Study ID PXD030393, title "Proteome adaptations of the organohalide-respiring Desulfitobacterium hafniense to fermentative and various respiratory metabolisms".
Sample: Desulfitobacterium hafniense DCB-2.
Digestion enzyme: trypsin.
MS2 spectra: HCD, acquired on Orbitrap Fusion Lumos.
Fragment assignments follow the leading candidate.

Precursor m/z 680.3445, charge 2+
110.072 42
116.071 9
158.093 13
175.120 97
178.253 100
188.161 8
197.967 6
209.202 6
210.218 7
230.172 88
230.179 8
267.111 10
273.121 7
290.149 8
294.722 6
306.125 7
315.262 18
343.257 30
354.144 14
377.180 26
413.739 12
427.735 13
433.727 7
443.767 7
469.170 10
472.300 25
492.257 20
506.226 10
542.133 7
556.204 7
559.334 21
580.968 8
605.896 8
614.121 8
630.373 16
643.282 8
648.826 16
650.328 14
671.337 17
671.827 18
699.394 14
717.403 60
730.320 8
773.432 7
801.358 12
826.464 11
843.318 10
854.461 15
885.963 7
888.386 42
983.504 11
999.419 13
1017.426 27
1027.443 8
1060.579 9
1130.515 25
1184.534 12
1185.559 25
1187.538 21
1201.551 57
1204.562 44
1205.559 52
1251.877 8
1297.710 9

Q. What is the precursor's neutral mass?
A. 1358.674 Da, from (m/z − 1.00728) × 2.

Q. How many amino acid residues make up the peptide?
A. Its length is 10 residues.

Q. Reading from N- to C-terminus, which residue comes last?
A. R = arginine.

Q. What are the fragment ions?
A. 175.120: y1 +R, 290.149: y2 +D, 377.180: y3 +S, 506.226: y4 +E, 643.282: y5 +H, 730.320: y6 +S, 801.358: y7 +A, 888.386: y8 +S, 1017.426: y9 +E, 343.257: b1 +[TMT6plex]-L, 472.300: b2 +E, 559.334: b3 +S, 630.373: b4 +A, 717.403: b5 +S, 854.461: b6 +H, 427.735: b6^2, 983.504: b7 +E, 492.257: b7^2, 1185.559: b9 +SD, 158.093: y1-17, 273.121: y2-17, 999.419: y9-18, 699.394: b5-18, 315.262: a1, 826.464: a6, 671.337: prec-18^2, 671.827: prec-17^2, 267.111: int(HE), 354.144: int(SHE), 469.170: int(HESD), 110.072: Imm-H, 230.172: cleaved tag

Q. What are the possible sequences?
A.
1) [TMT6plex]-LESASHESDR	99%

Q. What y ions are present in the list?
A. y1, y2, y3, y4, y5, y6, y7, y8 and y9.

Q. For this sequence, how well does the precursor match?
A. Against the calculated m/z of 680.3387, the error is +8.5 ppm.

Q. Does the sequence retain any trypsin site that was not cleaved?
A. None present.